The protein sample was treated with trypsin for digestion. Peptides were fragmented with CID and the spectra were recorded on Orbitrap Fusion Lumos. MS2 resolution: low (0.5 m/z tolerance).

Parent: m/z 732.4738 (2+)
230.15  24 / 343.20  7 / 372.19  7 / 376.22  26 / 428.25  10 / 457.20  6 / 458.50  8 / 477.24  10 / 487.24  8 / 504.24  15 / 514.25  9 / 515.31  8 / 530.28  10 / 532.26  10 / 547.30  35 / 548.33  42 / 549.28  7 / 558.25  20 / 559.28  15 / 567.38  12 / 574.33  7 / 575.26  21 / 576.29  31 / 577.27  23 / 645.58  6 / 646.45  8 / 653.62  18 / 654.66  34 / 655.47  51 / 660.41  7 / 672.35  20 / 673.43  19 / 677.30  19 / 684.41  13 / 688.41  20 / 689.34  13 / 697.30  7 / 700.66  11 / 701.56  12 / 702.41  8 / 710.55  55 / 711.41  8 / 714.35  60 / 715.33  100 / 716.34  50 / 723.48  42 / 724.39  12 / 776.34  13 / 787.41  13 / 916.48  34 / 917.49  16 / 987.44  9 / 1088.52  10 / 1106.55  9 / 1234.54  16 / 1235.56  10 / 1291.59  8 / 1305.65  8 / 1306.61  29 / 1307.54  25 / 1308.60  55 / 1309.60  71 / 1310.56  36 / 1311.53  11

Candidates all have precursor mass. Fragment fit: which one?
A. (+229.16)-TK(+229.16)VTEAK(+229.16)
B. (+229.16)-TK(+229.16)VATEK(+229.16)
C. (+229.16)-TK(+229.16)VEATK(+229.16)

Result: C, (+229.16)-TK(+229.16)VEATK(+229.16). Matched b and y ions stand at 8 for A, 7 for B and 12 for C.

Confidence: near certain
Ion assignments:
- 376.22: y1
- 477.24: y2
- 548.33: y3
- 677.30: y4
- 776.34: y5
- 567.38: y6(2+)
- 688.41: b2
- 787.41: b3
- 916.48: b4
- 987.44: b5
- 1088.52: b6
- 530.28: y3-H2O
- 723.48: precursor-H2O(2+)
- 549.28: y3 13C
- 917.49: b4 13C